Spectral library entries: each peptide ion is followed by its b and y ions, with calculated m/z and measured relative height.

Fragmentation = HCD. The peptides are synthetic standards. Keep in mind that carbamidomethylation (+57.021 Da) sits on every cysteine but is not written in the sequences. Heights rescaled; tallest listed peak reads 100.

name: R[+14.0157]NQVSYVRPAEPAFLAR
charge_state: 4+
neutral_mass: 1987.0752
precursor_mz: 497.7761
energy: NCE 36
masses: [175.119, 207.116, 246.156, 256.651, 285.167, 300.167, 337.703, 359.240, 413.226, 506.309, 509.283, 512.294, 577.346, 593.328, 599.326, 613.854, 657.849, 674.398, 695.385, 706.376, 738.902, 741.894, 762.389, 788.436, 815.428, 861.458, 971.531]
heights: [19, 10, 15, 1, 11, 4, 9, 27, 44, 48, 10, 7, 23, 9, 6, 8, 100, 19, 17, 2, 42, 13, 2, 2, 2, 1, 10]
assignment: ["y1", "b3++", "y2", "b4++", "b2", "b5++", "y6++", "y3", "b3", "y4", "b8++", "b4", "y5", "b10++", "b5", "y11++", "b11++", "y6", "y12++", "b12++", "y13++", "b13++", "b6", "y14++", "b14++", "b7", "y9"]

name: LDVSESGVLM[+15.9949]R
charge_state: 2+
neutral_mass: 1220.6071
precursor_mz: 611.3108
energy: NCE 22
masses: [175.119, 229.118, 322.154, 328.187, 404.205, 415.219, 435.238, 447.721, 497.255, 534.307, 544.261, 554.769, 591.328, 631.293, 678.360, 688.315, 787.383, 807.403, 894.435, 900.467, 993.503, 1047.503, 1108.530]
heights: [6, 38, 11, 31, 2, 14, 26, 5, 53, 9, 15, 4, 42, 10, 69, 4, 7, 41, 100, 4, 32, 2, 12]
assignment: ["y1", "b2", "y2", "b3", "y7++", "b4", "y3", "y8++", "y9++", "y4", "b5", "y10++", "y5", "b6", "y6", "b7", "b8", "y7", "y8", "b9", "y9", "b10", "y10"]

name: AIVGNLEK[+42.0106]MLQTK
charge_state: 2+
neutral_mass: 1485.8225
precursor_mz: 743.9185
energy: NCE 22
masses: [147.113, 185.128, 248.160, 284.197, 341.218, 376.219, 455.261, 489.303, 516.792, 568.345, 573.813, 602.324, 620.344, 651.858, 697.388, 708.400, 790.449, 867.493, 919.492, 998.534, 1032.576, 1111.618, 1146.619, 1203.640, 1239.677, 1302.709, 1340.724]
heights: [5, 28, 20, 15, 6, 23, 7, 15, 1, 11, 3, 10, 16, 100, 5, 4, 18, 6, 33, 8, 13, 10, 11, 41, 8, 18, 3]
assignment: ["y1", "b2", "y2", "b3", "b4", "y3", "b5", "y4", "y8++", "b6", "y9++", "y10++", "y5", "y11++", "b7", "y12++", "y6", "b8", "y7", "b9", "y8", "b10", "y9", "y10", "b11", "y11", "b12"]

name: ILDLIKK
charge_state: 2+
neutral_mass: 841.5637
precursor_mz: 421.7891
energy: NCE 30
masses: [147.113, 227.175, 275.208, 342.202, 365.247, 388.292, 455.286, 501.376, 616.403, 729.487]
heights: [17, 20, 31, 48, 16, 9, 9, 20, 100, 97]
assignment: ["y1", "b2", "y2", "b3", "y6++", "y3", "b4", "y4", "y5", "y6"]

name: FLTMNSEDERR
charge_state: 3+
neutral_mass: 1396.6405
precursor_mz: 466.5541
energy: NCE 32
masses: [166.114, 175.119, 230.635, 261.160, 288.148, 331.220, 396.186, 453.207, 460.263, 518.727, 569.251, 575.290, 625.793]
heights: [1, 9, 8, 7, 2, 6, 3, 10, 5, 17, 100, 1, 21]
assignment: ["y2++", "y1", "y3++", "b2", "y4++", "y2", "y6++", "y7++", "y3", "y8++", "y9++", "y4", "y10++"]

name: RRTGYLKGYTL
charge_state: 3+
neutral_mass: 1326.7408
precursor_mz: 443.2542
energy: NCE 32
masses: [132.102, 157.108, 207.632, 233.150, 236.143, 317.675, 374.217, 429.242, 438.264, 466.775, 471.279, 548.307, 581.329, 598.830, 634.342, 694.413, 747.426, 857.477, 932.542]
heights: [78, 5, 2, 66, 2, 8, 14, 18, 63, 81, 3, 100, 8, 47, 2, 2, 15, 9, 4]
assignment: ["y1", "b2++", "b3++", "y2", "b4++", "b5++", "b6++", "y7++", "b7++", "b8++", "b4", "b9++", "y5", "b10++", "b5", "y6", "b6", "y7", "b8"]

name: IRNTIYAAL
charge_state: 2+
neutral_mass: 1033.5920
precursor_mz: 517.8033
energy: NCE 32
masses: [132.102, 203.139, 243.145, 270.192, 274.176, 299.687, 381.219, 384.235, 416.737, 437.239, 485.283, 598.367, 761.430, 832.468, 903.505, 921.515]
heights: [56, 51, 2, 2, 3, 4, 3, 2, 3, 1, 15, 45, 63, 100, 49, 1]
assignment: ["y1", "y2", "b4++", "b2", "y3", "b5++", "b6++", "b3", "b7++", "y4", "b4", "b5", "b6", "b7", "b8", "y8"]

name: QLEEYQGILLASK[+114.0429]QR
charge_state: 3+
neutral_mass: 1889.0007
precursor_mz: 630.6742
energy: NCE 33
masses: [175.119, 242.150, 303.178, 316.677, 352.196, 371.193, 408.738, 465.280, 500.235, 545.315, 632.347, 663.298, 703.385, 816.469, 848.378, 929.553, 961.463, 1042.637, 1074.547, 1099.658]
heights: [8, 8, 10, 3, 4, 3, 4, 2, 4, 13, 56, 6, 100, 71, 24, 54, 13, 3, 5, 14]
assignment: ["y1", "b2", "y2", "y4++", "y5++", "b3", "y6++", "y7++", "b4", "y3", "y4", "b5", "y5", "y6", "b7", "y7", "b8", "y8", "b9", "y9"]

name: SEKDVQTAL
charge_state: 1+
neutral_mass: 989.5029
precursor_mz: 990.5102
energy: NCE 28
masses: [345.177, 432.245, 460.204, 559.272, 687.331, 774.436, 788.378, 859.416]
heights: [13, 20, 48, 99, 94, 21, 68, 100]
assignment: ["b3", "y4", "b4", "b5", "b6", "y7", "b7", "b8"]

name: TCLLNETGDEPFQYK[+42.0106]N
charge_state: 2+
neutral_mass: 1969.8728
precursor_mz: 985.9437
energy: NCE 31
masses: [262.086, 303.166, 375.170, 466.230, 488.254, 602.297, 731.339, 832.387, 838.409, 1004.435, 1133.478]
heights: [41, 100, 50, 29, 8, 8, 18, 8, 36, 8, 20]
assignment: ["b2", "y2", "b3", "y3", "b4", "b5", "b6", "b7", "y6", "b9", "b10"]